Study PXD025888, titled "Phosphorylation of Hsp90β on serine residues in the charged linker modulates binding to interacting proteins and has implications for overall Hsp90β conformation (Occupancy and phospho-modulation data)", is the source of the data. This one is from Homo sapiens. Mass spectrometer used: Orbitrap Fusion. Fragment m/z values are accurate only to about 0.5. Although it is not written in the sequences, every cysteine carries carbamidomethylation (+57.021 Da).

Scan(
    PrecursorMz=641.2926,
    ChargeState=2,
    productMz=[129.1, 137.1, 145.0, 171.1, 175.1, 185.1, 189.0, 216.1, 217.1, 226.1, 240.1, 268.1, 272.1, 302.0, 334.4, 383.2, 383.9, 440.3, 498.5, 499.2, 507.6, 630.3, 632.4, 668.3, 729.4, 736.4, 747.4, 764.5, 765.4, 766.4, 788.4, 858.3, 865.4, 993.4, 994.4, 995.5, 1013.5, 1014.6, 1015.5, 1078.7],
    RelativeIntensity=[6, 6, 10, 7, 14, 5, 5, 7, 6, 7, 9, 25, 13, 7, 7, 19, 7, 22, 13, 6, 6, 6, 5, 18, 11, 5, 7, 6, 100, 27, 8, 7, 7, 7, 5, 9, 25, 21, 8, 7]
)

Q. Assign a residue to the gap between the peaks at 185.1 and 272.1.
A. The spacing comes out at 87.0. That corresponds to serine (S), residue mass 87.0.

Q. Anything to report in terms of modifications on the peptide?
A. Yes. To report: a heavy SILAC label on R13.

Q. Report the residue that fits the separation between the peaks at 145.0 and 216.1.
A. Subtraction gives 71.1, which matches the residue mass of alanine (A) (71.0).

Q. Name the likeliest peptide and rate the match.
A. SGAGEDPPMPASR[Label:13C(6)15N(4)], 99%

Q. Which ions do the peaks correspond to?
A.
m/z 765.4: y7
m/z 766.4: y7 M+1
m/z 440.3: y4
m/z 383.2: y7^2
m/z 668.3: y6
m/z 272.1: y2
m/z 145.0: b2
m/z 216.1: b3
m/z 993.4: b11-17
m/z 747.4: y7-18
m/z 185.1: y1
m/z 632.4: prec-18^2
m/z 994.4: b11-17 M+1